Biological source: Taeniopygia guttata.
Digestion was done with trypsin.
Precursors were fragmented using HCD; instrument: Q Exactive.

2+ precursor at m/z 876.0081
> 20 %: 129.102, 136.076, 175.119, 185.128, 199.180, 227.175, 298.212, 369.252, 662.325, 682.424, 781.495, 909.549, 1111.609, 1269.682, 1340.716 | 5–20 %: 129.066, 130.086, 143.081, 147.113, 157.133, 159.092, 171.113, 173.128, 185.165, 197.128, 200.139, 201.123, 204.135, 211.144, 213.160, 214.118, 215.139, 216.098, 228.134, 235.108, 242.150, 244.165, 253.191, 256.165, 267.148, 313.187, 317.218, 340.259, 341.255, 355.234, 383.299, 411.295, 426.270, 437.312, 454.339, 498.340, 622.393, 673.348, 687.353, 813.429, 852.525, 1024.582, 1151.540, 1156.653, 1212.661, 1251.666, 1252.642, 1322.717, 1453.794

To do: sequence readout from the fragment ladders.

The neutral mass is 1750.002 Da for the 2+ precursor at m/z 876.0081.

Reading from the C-terminal end, the y series starts at water plus a proton (19.018):
y1 175.119: +156.101 = R
y 498.340: +323.221 = an unread stretch
y 682.424: +184.084 = a gap that fits P + S (order open)
y 781.495: +99.071 = V
y 852.525: +71.030 = A
y 909.549: +57.024 = G
y 1024.582: +115.033 = D
y 1111.609: +87.027 = S
y 1212.661: +101.052 = T
y 1269.682: +57.021 = G
y 1340.716: +71.034 = A
y 1453.794: +113.078 = L/I
Last y ion to MH+: 297.21 = an unread stretch

b ladder, starting at 1.007 for a proton, read from the N-terminus:
b2 185.128: +184.121 = a gap that fits A + L/I (order open)
b3 298.212: +113.084 = L/I
b4 411.295: +113.083 = L/I

Putting the steps together: (184.121 Da)LLAGTSDGAV(184.084 Da)(323.221 Da)R. This is not a full sequence. Leu and Ile weigh the same, so both are written L.

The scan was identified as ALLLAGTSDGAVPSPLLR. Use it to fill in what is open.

184.121 Da is AL, whose residues add up to 184.121.
184.084 Da is PS, whose residues add up to 184.085.
323.221 Da is PLL, whose residues add up to 323.221.
Its calculated mass is 1749.999 Da, and the precursor gives 1750.002.

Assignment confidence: 0.99
Fragment ions: y1 (175.119); y4 (498.340); y6 (682.424); y7 (781.495); y8 (852.525); y9 (909.549); y10 (1024.582); y11 (1111.609); y12 (1212.661); y13 (1269.682); y14 (1340.716); y15 (1453.794); b2 (185.128); b3 (298.212); b4 (411.295); y13-H2O (1251.666); y13-NH3 (1252.642); y14-H2O (1322.717); b7-H2O (622.393); a2 (157.133); a4 (383.299); AG internal (129.066); AV internal (171.113); VP internal (197.128); LL-CO internal (199.180); PL internal (211.144); LL internal (227.175); GAV internal (228.134); LAG internal (242.150); LLL internal (340.259); LLAG internal (355.234)